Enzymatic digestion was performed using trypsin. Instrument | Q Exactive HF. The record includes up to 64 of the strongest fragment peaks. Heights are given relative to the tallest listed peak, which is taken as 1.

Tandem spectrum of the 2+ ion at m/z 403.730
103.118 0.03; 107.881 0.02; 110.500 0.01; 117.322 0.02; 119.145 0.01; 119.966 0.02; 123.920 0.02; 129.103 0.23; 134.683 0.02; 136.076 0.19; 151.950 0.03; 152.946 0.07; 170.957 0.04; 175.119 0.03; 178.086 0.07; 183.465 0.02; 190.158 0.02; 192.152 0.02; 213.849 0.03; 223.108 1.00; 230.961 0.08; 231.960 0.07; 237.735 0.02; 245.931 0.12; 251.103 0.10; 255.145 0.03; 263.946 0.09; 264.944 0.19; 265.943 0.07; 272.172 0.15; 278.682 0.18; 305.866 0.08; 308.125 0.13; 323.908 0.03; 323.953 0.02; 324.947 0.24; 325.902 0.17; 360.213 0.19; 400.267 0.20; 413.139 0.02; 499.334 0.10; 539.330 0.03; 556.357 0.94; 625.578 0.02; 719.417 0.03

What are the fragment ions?
175.119 [y1]; 272.172 [y2]; 400.267 [y3]; 499.334 [y4]; 556.357 [y5]; 278.682 [y5++]; 719.417 [y6]; 360.213 [y6++]; 251.103 [b2]; 308.125 [b3]; 255.145 [y2-NH3]; 539.330 [y5-NH3]; 223.108 [a2]; 136.076 [immonium Y]

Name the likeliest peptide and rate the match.
SYGVKPR [0.99]

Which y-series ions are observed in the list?
y1, y2, y3, y4, y5 and y6.

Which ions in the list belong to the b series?
b2 and b3.

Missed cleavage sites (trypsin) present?
No, none.